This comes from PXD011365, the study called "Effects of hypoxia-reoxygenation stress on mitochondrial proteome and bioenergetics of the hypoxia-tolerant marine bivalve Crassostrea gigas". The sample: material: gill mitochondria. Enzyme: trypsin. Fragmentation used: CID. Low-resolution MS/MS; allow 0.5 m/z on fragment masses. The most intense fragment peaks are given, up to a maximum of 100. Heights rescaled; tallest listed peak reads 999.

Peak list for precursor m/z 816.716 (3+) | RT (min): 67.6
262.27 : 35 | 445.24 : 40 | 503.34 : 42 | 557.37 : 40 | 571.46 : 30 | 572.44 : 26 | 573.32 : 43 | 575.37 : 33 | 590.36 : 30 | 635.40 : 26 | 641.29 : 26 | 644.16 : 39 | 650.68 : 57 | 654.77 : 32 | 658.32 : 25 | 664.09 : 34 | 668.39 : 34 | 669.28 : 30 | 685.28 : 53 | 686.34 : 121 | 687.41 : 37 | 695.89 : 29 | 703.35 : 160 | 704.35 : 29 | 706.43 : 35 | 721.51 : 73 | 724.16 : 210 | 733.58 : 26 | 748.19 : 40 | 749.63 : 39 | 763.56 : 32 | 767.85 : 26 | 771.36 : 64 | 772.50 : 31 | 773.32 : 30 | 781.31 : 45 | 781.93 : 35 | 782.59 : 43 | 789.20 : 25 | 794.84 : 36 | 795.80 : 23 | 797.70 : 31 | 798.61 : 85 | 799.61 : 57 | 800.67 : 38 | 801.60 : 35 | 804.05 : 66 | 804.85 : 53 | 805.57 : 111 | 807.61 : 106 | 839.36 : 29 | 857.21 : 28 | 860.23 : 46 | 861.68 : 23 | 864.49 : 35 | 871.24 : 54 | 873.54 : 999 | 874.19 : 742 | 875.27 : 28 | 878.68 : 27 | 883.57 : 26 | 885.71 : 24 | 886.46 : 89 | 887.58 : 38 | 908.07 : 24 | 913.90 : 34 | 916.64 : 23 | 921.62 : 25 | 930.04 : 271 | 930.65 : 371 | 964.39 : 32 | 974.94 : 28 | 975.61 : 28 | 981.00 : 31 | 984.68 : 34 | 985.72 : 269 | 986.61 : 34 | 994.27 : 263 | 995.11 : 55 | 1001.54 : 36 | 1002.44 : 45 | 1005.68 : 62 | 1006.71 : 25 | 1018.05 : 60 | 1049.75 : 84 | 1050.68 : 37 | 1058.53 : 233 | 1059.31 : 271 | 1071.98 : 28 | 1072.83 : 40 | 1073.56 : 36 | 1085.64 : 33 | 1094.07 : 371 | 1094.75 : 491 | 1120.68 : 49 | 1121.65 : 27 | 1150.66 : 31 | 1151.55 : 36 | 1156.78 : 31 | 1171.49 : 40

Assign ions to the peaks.
571.46 y5, 771.36 y7 +AE, 886.46 y8 +D, 1001.54 y9 +D, 1171.49 y11 +LG, 873.54 y16++, 930.04 y17++ +L, 994.27 y18++ +Q, 1094.07 y20++ +AE, 262.27 b2 +FN, 590.36 b5 +AEQ, 703.35 b6 +L, 1002.44 b9 +PSD, 686.34 b6-NH3, 1049.75 b19++ or y19-H2O++, 1058.53 y10 or y19++, 687.41 b6-NH3 isotope, 704.35 b6 isotope, 772.50 y7 isotope

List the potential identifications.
{"FNAEQLPSDFKLGDDAEYGGFK": "99%"}

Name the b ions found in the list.
b2, b5, b6 and b9.

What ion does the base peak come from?
The ion y16++ accounts for m/z 873.54: the last 16 residues (PSDFKLGDDAEYGGFK), charge 2+.